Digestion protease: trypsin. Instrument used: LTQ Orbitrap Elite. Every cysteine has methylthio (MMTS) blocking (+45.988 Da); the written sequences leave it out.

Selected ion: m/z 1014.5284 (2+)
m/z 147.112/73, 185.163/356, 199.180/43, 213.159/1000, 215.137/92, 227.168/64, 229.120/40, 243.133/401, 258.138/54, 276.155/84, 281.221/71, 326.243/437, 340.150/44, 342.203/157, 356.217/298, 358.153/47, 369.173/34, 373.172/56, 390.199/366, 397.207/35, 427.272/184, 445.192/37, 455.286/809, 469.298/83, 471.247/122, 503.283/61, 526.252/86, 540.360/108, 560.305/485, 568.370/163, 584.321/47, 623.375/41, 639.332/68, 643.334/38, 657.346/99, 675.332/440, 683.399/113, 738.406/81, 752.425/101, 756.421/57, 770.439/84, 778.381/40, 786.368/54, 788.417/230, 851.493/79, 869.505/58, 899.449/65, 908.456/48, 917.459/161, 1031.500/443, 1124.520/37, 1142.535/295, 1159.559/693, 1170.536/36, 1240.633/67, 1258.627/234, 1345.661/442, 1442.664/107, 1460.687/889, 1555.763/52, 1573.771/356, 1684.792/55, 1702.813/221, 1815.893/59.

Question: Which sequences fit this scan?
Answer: VLIEIDSVQNEIDGLNEK
Certainty: 99%
Also possible: none in contention

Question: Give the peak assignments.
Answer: 213.159 [b2] | 1460.687 [y13] | 455.286 [b4] | 1159.559 [y10] | 560.305 [y5] | 1031.500 [y9] | 1345.661 [y12] | 675.332 [y6] | 326.243 [b3] | 243.133 [internal-IE] | 390.199 [y3] | 185.163 [a2] | 1573.771 [y14] | 356.217 [internal-LIE] | 1142.535 [y10-NH3] | 1258.627 [y11] | 788.417 [y7] | 1702.813 [y15] | 568.370 [b5] | 917.459 [y8] | 471.247 [internal-IEID] | 683.399 [b6] | 1442.664 [y13-H2O] | 752.425 [b7-H2O] | 215.137 [internal-IE-CO] | 276.155 [y2] | 851.493 [b8-H2O] | 147.112 [y1] | 1240.633 [b11] | 899.449 [y8-H2O] | 503.283 [y4] | 1815.893 [y16] | 869.505 [b8] | 373.172 [y3-NH3] | 1684.792 [y15-H2O] | 1555.763 [y14-H2O] | 908.456 [y16++] | 229.120 [internal-ID] | 778.381 [y14-H2O++] | 445.192 [internal-EIDS]

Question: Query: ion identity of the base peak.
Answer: Peak m/z 213.159 -> b2: the first 2 residues (VL), charge 1+.